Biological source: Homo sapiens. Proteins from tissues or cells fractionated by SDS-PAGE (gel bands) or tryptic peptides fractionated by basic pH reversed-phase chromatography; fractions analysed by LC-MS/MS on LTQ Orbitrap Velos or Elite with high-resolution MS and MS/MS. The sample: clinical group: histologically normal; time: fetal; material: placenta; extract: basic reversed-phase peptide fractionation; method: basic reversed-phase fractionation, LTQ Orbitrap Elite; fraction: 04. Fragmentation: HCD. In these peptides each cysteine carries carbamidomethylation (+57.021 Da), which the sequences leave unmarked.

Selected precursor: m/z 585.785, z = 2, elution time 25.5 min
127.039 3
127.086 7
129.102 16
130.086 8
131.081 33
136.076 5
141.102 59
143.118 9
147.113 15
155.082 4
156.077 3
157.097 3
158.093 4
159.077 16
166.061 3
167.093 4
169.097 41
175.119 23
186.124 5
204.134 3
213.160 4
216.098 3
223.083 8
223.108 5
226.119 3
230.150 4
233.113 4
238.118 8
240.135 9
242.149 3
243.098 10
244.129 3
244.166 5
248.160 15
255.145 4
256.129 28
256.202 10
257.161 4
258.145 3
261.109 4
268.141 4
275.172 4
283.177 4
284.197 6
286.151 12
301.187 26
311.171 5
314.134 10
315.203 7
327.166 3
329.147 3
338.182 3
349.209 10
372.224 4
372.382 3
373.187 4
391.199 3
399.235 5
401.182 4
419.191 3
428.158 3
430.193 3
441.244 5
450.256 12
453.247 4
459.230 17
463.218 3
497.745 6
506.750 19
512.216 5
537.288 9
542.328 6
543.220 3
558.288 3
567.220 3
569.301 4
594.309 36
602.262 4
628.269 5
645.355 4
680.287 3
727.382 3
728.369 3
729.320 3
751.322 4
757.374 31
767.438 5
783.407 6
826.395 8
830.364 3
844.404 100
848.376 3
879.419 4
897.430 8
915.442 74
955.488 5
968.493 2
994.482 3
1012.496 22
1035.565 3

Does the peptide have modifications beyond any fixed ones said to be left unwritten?
The answer is no.

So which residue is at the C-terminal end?
Lysine (K).

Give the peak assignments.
[(147.113, "y1 +K"), (248.160, "y2 +T"), (349.209, "y3 +T"), (450.256, "y4 +T"), (537.288, "y5 +S"), (594.309, "y6 +G"), (757.374, "y7 +Y"), (844.404, "y8 +S"), (915.442, "y9 +A"), (1012.496, "y10 +P"), (506.750, "y10^2"), (159.077, "b2 +SA"), (256.129, "b3 +P"), (327.166, "b4 +A"), (129.102, "y1-18"), (130.086, "y1-17"), (230.150, "y2-18"), (826.395, "y8-18"), (897.430, "y9-18"), (994.482, "y10-18"), (497.745, "y10-18^2"), (238.118, "b3-18"), (131.081, "a2"), (141.102, "AP-28 internal"), (169.097, "AP internal"), (240.135, "APA internal"), (419.191, "PASY internal"), (136.076, "imm. Y")]

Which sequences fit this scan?
1. SAPASYGSTTTK - confident